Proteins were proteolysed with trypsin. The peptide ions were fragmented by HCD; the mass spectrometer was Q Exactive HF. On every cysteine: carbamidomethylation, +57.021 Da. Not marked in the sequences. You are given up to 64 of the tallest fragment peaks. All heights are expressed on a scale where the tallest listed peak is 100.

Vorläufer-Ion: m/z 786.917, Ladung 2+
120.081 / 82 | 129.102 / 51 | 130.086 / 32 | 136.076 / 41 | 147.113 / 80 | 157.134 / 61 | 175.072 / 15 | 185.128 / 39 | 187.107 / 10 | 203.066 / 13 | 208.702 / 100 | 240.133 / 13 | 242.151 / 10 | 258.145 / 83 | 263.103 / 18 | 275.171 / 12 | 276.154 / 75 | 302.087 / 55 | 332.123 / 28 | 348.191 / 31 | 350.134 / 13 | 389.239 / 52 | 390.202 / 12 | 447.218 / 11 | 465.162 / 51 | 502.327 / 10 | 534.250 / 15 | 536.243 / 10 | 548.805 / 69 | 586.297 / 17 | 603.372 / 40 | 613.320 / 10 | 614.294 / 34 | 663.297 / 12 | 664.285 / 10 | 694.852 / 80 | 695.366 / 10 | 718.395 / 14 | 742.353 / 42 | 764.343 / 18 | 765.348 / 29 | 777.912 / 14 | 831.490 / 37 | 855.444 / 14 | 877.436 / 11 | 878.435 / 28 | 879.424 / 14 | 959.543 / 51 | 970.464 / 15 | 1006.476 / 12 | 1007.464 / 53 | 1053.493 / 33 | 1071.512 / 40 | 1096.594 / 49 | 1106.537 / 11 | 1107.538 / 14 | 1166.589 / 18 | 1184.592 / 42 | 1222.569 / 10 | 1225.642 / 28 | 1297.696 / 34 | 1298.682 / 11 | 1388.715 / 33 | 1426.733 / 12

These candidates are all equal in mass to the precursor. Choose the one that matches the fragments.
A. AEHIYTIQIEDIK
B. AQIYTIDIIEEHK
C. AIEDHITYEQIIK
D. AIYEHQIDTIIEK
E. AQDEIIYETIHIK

Option D, AIYEHQIDTIIEK. Matched b and y fragment ions: 4 for A, 2 for B, 5 for C, 24 for D and 2 for E.

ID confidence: high, 99%
What each peak is:
147.11 → y1
276.15 → y2
389.24 → y3
502.33 → y4
603.37 → y5
718.40 → y6
831.49 → y7
959.54 → y8
1096.59 → y9
548.81 → y9 2+
1225.64 → y10
613.32 → y10 2+
1388.72 → y11
694.85 → y11 2+
185.13 → b2
348.19 → b3
614.29 → b5
742.35 → b6
855.44 → b7
970.46 → b8
1071.51 → b9
1184.59 → b10
1297.70 → b11
1426.73 → b12
129.10 → y1-H2O
130.09 → y1-NH3
258.15 → y2-H2O
1053.49 → b9-H2O
1166.59 → b10-H2O
157.13 → a2
586.30 → a5
777.91 → precursor-H2O 2+
242.15 → int. QI
136.08 → Imm-Y
Probably mixed in: DSFDVELTESGDQK, charge 2, m/z 785.35; its peaks: b2 203.07, y2 275.17, b3 350.13, y3 390.20, y4 447.22, b4 465.16, y5 534.25, y6 663.30, y7 764.34, y9 1006.48